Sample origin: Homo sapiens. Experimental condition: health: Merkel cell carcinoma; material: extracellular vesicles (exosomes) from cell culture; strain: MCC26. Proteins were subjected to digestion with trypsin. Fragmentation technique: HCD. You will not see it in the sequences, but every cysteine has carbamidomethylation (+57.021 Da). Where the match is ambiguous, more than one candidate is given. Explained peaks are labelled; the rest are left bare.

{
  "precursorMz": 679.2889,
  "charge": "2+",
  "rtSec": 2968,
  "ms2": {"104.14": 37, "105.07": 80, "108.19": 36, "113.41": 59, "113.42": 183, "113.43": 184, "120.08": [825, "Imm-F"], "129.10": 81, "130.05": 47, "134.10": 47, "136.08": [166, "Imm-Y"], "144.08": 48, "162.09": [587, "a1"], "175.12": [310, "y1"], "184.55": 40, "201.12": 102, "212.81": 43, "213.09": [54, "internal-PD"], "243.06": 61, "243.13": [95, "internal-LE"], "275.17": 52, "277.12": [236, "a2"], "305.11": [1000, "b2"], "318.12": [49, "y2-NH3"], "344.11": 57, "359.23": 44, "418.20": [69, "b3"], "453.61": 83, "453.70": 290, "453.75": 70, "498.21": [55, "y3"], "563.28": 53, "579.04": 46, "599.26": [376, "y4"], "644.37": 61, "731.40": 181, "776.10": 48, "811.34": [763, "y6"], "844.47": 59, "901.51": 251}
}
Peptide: (+42.01)-FDLEPDTYCR - 99%
Modifications: acetylation on the N-terminus | Calculated mass: 1356.5656 Da | Error: -1.7 ppm | Taxon: Homo sapiens